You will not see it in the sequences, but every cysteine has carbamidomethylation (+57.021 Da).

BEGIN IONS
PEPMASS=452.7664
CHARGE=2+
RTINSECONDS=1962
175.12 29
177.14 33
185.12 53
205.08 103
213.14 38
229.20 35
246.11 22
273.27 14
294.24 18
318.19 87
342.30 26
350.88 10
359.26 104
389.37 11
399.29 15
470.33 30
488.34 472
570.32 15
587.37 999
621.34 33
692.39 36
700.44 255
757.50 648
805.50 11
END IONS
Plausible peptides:
  FGIVEIAR - 0.99
Modified residues: none; Share of listed intensity explained: 92%; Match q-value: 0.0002; Stretches of unproven order: none
Peaks accounted for:
mz,ion
175.12,y1
177.14,a2
205.08,b2
229.20,y2-NH3
246.11,y2
318.19,b3
359.26,y3
399.29,b4-H2O
470.33,y4-H2O
488.34,y4
570.32,y5-NH3
587.37,y5
700.44,y6
757.50,y7

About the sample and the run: Sample conditions: run type: fraction series; organism: Candidatus Nanohaloarchaeum antarcticus with Halorubrum lacusprofundi (enrichment co-culture); material: cells (whole cell protein extract); extract: SDS-PAGE gel slice, in-gel trypsin digest; fraction: gel slice below 52 kDa. The protein sample was treated with trypsin for digestion. Measurements were performed with Orbitrap Fusion Lumos as the instrument. Fragment m/z values are accurate only to about 0.5.